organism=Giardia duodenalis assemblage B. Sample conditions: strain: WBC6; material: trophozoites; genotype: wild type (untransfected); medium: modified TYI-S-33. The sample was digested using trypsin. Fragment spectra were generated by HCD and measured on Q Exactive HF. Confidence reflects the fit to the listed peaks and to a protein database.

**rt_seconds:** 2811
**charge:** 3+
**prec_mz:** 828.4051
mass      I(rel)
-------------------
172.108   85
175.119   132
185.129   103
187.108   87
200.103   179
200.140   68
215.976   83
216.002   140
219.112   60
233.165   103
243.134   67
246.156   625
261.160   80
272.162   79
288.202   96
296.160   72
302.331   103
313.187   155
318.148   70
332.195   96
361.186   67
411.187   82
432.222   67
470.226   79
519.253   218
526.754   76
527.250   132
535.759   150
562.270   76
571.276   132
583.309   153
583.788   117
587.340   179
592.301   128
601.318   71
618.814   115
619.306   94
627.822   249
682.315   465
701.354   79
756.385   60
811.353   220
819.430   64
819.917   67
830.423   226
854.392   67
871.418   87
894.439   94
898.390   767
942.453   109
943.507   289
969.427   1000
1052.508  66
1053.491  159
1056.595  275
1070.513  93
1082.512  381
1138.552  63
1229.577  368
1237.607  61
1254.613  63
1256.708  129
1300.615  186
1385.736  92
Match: QAIDAKDEAQIAFIASEYSADAR - 0.99
Chemical formula: C107H167N29O39 | Calculated mass: 2482.1976 Da | Precursor mass error: -1.7 ppm | Backbone bonds with an ion: 17 of 22 | Observed mass: 2482.193 Da
Ion assignments:
172.108 → a2
175.119 → y1
185.129 → int AI
200.103 → b2
200.140 → int AK
219.112 → int AF
233.165 → int FI-CO
246.156 → y2
261.160 → int FI
272.162 → int IAS
296.160 → b3-NH3
313.187 → b3
332.195 → int IAF
361.186 → y3
411.187 → b4-NH3
432.222 → y4
519.253 → y5
526.754 → b10-H2O++
527.250 → b10-NH3++
535.759 → b10++
583.788 → b11-NH3++
592.301 → b11++
618.814 → b12-H2O++
619.306 → b12-NH3++
627.822 → b12++
682.315 → y6
701.354 → b13++
811.353 → y7
854.392 → b8-NH3
871.418 → b8
898.390 → y8
942.453 → b9
969.427 → y9
1052.508 → b10-H2O
1053.491 → b10-NH3
1070.513 → b10
1082.512 → y10
1229.577 → y11
1237.607 → b12-NH3
1300.615 → y12